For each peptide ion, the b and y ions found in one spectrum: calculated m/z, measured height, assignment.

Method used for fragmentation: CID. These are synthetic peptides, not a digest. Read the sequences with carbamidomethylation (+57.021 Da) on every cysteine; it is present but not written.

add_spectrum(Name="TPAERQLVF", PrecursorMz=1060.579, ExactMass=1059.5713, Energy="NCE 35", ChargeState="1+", m_z=[399.187,555.289,662.398,683.347,791.441,796.431,862.478,895.500,959.531], y=[3,19,80,7,10,17,23,100,8], annotation=["b4","b5","y5","b6","y6","b7","y7","b8","y8"])

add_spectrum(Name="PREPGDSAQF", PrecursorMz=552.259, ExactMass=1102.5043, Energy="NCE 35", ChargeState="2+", m_z=[166.086,254.161,269.143,294.145,326.656,365.182,370.172,383.204,405.691,452.214,469.720,480.257,503.733,537.278,652.305,721.315,739.337,810.374,850.358,938.433], y=[4,6,2,9,3,2,3,11,18,11,100,2,2,8,21,11,6,25,4,9], annotation=["y1","b2","b5²⁺","y2","b6²⁺","y3","b7²⁺","b3","b8²⁺","y4","b9²⁺","b4","y9²⁺","b5","b6","y7","b7","b8","y8","b9"])

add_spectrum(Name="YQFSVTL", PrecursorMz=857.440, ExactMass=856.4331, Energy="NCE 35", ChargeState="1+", m_z=[292.129,332.218,419.250,439.198,526.230,566.318,625.298,694.377,726.346], y=[11,4,1,11,6,27,100,2,35], annotation=["b2","y3","y4","b3","b4","y5","b5","y6","b6"])

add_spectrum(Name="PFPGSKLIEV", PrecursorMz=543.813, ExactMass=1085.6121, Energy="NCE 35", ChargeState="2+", m_z=[245.128,247.129,301.200,342.181,344.716,360.213,373.226,399.203,420.753,421.753,473.297,485.274,486.235,495.287,601.392,614.330,688.424,727.414,745.445,840.498,842.498,969.540,989.567], y=[33,3,2,4,2,4,2,6,2,35,4,97,26,5,3,3,1,2,6,9,100,8,2], annotation=["b2","y2","y5²⁺","b3","y6²⁺","y3","y7²⁺","b4","b8²⁺","y8²⁺","y4","b9²⁺","b5","y9²⁺","y5","b6","y6","b7","y7","b8","y8","b9","y9"])

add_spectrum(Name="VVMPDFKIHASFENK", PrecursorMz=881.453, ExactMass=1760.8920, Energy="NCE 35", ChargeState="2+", m_z=[261.156,330.185,390.198,473.243,537.267,542.264,569.807,610.825,613.324,624.299,668.338,686.858,689.333,695.336,716.865,751.379,782.385,808.401,817.428,832.395,930.512,945.479,1067.571,1073.574,1138.608,1220.642,1225.640,1335.669,1372.708,1432.722,1501.751,1563.762,1615.794], y=[2,2,3,1,6,3,2,17,3,12,6,2,4,17,100,6,71,19,18,51,14,18,8,10,8,16,7,4,4,34,12,5,3], annotation=["y2","b3","y3","y8²⁺","y4","b5","b10²⁺","y10²⁺","b11²⁺","y5","y11²⁺","b12²⁺","b6","y6","y12²⁺","b13²⁺","y13²⁺","b14²⁺","b7","y7","b8","y8","b9","y9","b10","y10","b11","y11","b12","y12","b13","y13","b14"])

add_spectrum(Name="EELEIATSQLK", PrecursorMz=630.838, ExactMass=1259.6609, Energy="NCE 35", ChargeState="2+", m_z=[259.092,260.197,288.671,372.177,380.732,388.255,445.253,475.287,501.219,566.316,576.335,614.303,647.372,685.340,760.456,873.420,889.499,1001.479,1002.583,1114.563,1131.626], y=[1,17,4,4,12,11,32,4,100,25,5,24,8,3,1,4,14,61,22,26,3], annotation=["b2","y2","y5²⁺","b3","y7²⁺","y3","y8²⁺","y4","b4","y10²⁺","y5","b5","y6","b6","y7","b8","y8","b9","y9","b10","y10"])